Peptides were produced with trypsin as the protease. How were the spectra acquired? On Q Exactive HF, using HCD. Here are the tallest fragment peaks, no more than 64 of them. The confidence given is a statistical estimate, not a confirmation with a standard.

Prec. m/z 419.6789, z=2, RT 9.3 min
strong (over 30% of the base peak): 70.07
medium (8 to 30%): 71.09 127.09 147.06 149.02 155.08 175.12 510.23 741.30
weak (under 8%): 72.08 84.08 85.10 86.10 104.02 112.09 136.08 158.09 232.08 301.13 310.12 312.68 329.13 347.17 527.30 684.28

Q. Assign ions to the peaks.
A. y1 +R (175.12), y3 +GD (347.17), y4 +Y (510.23), y5 +C(+71.04) (684.28), y6 +G (741.30), b2 +PG (155.08), b3 +C(+71.04) (329.13), y1-NH3 (158.09), a2 (127.09), a3 (301.13), GC(+71.04) internal (232.08), imm(P) (70.07), imm(R-NH3) (112.09), imm(Y) (136.08)

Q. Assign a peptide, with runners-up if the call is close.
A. PGC(+71.04)YGDR [firm]

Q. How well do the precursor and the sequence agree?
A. By calculation the m/z is 419.6792, which means an error of -0.8 ppm.

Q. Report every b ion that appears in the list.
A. b2 and b3.

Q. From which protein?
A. Neurocan core protein (NCAN, O14594), residues 225 to 231.